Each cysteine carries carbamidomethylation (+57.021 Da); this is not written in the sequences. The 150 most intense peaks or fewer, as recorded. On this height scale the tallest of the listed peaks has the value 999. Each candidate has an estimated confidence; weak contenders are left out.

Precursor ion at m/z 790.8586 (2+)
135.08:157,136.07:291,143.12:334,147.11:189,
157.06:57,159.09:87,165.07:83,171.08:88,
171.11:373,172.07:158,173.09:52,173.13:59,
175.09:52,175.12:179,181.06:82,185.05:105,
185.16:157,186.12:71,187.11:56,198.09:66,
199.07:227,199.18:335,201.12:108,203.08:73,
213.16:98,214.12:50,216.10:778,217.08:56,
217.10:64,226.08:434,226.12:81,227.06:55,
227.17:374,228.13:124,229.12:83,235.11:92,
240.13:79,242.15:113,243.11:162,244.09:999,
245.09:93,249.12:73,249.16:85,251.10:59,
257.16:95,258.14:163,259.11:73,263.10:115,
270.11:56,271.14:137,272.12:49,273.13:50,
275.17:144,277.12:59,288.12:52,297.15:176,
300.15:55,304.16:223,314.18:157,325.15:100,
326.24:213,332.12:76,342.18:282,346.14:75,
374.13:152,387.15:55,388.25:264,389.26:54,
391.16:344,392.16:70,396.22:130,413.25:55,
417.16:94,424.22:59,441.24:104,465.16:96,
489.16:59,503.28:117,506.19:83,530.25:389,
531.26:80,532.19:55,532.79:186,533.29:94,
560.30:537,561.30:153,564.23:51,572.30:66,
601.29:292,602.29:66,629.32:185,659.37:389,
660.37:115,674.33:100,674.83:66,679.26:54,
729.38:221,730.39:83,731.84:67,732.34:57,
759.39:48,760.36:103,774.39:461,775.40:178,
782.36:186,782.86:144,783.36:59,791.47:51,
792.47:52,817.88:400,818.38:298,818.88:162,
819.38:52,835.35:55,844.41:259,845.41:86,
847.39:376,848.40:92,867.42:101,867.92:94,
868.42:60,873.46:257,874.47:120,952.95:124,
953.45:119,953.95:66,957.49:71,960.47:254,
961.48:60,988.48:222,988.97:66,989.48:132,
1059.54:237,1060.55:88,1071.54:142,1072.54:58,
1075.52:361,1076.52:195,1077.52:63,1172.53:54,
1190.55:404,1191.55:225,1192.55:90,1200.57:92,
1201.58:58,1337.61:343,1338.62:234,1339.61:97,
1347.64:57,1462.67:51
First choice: NEFDSDVDVGDLQK
Estimated probability: 99%
PTMs: none
Formula: C66H101N17O28
Calculated monoisotopic mass: 1579.7002 Da
Backbone bonds with an ion: 12 of 13
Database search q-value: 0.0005
Observed mass: 1579.703 Da
Stretches of unproven order: N1-E2
Fragment assignments: 147.11 y1, 216.10 a2, 217.10 a2+i, 226.08 b2-18, 227.06 b2-17, 244.09 b2, 245.09 b2+i, 257.16 y2-18, 258.14 y2-17, 272.12 int. DVG, 275.17 y2, 374.13 b3-17, 387.15 int. DVGD, 388.25 y3, 389.26 y3+i, 391.16 b3, 392.16 b3+i, 417.16 int. DSDV, 465.16 int. FDSD, 489.16 b4-17, 503.28 y4, 506.19 b4, 560.30 y5, 561.30 y5+i, 659.37 y6, 660.37 y6+i, 774.39 y7, 775.40 y7+i, 873.46 y8, 874.47 y8+i, 988.48 y9, 989.48 y9+i, 1075.52 y10, 1076.52 y10+i, 1077.52 y10+2i, 1172.53 y11-18, 1190.55 y11, 1191.55 y11+i, 1192.55 y11+2i, 1337.61 y12, 1338.62 y12+i, 1339.61 y12+2i

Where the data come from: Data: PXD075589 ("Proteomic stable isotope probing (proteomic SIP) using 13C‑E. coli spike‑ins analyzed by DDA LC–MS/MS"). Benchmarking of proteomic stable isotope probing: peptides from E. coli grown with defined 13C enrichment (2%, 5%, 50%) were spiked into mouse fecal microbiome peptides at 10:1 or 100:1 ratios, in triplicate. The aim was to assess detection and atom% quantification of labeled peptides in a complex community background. Experimental condition: organism: mouse gut microbiome with Escherichia coli spike-in; material: feces peptides spiked with E. coli peptides; treatment: 13C-labeled E. coli peptide spike-in; dose: 50 atom% 13C. The protease here was trypsin. Which instrument and fragmentation? Orbitrap Fusion and HCD.